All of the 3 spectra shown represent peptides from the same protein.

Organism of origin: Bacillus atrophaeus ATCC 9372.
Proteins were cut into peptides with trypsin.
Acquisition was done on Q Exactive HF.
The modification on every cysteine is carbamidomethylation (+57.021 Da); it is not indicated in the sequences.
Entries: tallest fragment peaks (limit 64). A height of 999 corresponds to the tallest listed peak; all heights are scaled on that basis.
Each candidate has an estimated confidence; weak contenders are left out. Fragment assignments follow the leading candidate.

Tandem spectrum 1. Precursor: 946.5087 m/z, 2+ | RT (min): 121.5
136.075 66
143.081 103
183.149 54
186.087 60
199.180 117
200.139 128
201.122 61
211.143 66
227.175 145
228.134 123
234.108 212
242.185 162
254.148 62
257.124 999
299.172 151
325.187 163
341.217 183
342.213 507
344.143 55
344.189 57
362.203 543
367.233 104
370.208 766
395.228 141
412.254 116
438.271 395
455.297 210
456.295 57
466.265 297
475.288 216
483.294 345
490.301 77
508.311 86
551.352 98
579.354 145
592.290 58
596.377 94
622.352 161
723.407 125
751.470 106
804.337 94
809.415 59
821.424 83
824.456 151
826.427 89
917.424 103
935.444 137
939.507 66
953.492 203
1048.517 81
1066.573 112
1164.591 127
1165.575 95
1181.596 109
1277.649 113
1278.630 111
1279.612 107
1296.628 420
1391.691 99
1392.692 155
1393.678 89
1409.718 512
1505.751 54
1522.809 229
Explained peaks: [(143.081, "b2"), (186.087, "AN internal"), (199.180, "LL-CO internal"), (200.139, "NL-CO internal"), (227.175, "LL internal"), (228.134, "NL internal"), (234.108, "y2"), (242.185, "LK internal"), (257.124, "b3"), (299.172, "ANL internal"), (341.217, "NLL internal"), (342.213, "a4"), (344.143, "LDD internal"), (344.189, "y3-H2O"), (362.203, "y3"), (370.208, "b4"), (412.254, "ANLL internal"), (455.297, "a5"), (466.265, "b5-NH3"), (475.288, "y4"), (483.294, "b5"), (490.301, "TFLK internal"), (579.354, "b6-NH3"), (596.377, "b6"), (622.352, "y5"), (723.407, "y6"), (809.415, "b8-NH3"), (821.424, "b15-NH3^2"), (824.456, "y7"), (826.427, "b8"), (939.507, "b9"), (953.492, "y8"), (1066.573, "y9"), (1164.591, "y10-NH3"), (1181.596, "y10"), (1278.630, "y11-H2O"), (1279.612, "y11-NH3"), (1296.628, "y11"), (1391.691, "y12-H2O"), (1392.692, "y12-NH3"), (1409.718, "y12"), (1505.751, "y13-NH3"), (1522.809, "y13")]
Best hit: AANLLLDDIETTFLKTN, confident

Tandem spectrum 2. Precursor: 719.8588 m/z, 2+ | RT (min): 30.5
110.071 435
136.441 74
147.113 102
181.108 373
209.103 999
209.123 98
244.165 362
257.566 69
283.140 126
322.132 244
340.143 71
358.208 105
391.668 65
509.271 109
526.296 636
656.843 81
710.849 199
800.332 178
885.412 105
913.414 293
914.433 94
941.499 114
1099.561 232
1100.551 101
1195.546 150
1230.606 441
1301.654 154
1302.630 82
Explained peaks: [(110.071, "imm H"), (147.113, "y1"), (181.108, "a2"), (209.103, "b2"), (244.165, "y2"), (283.140, "PAN internal"), (322.132, "b3-H2O"), (340.143, "b3"), (358.208, "y3"), (391.668, "b8-H2O^2"), (509.271, "y5-NH3"), (526.296, "y5"), (710.849, "precursor-H2O^2"), (800.332, "b8"), (913.414, "b9"), (941.499, "y9"), (1099.561, "y11"), (1195.546, "b12"), (1230.606, "y12"), (1301.654, "y13")]
Best hit: HAMGTSTNIPANPK, confident

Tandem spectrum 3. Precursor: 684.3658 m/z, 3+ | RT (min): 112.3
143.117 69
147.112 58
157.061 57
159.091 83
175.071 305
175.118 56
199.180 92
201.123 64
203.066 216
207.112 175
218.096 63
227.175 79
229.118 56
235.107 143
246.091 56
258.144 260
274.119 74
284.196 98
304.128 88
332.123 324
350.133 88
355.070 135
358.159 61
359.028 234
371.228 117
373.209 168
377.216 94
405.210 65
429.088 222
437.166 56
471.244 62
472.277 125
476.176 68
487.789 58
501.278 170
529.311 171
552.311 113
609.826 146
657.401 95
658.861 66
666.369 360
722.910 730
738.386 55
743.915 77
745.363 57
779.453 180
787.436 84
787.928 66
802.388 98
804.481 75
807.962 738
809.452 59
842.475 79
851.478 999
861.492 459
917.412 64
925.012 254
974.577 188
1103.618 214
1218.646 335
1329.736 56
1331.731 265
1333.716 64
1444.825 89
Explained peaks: [(147.112, "y1"), (175.071, "a2"), (199.180, "II-CO internal"), (201.123, "LD-CO internal"), (203.066, "b2"), (207.112, "SF-CO internal"), (227.175, "II internal"), (229.118, "LD internal"), (235.107, "SF internal"), (258.144, "y2-H2O"), (284.196, "GII internal"), (332.123, "b3-H2O"), (350.133, "b3"), (358.159, "LDE internal"), (371.228, "SGII internal"), (373.209, "y3"), (405.210, "FSGI internal"), (437.166, "b4"), (471.244, "ILDE internal"), (476.176, "b5-H2O"), (487.789, "y8^2"), (529.311, "y4"), (552.311, "y9^2"), (609.826, "y10^2"), (657.401, "y5"), (666.369, "y11^2"), (722.910, "y12^2"), (779.453, "y13^2"), (807.962, "y14^2"), (842.475, "y15-H2O^2"), (851.478, "y15^2"), (861.492, "y7"), (925.012, "y16^2"), (974.577, "y8"), (1103.618, "y9"), (1218.646, "y10"), (1331.731, "y11"), (1444.825, "y12")]
Best hit: DSFSGIILDELGFKRPEK, confident

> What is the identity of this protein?
Iron(III) dicitrate transporter binding lipoprotein (BATR1942_01785, A0ABN3Z772).

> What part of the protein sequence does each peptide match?
HAMGTSTNIPANPK (42-55), DSFSGIILDELGFKRPEK (209-226), AANLLLDDIETTFLKTN (309-325).

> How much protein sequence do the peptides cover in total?
49 of its 325 residues (15%).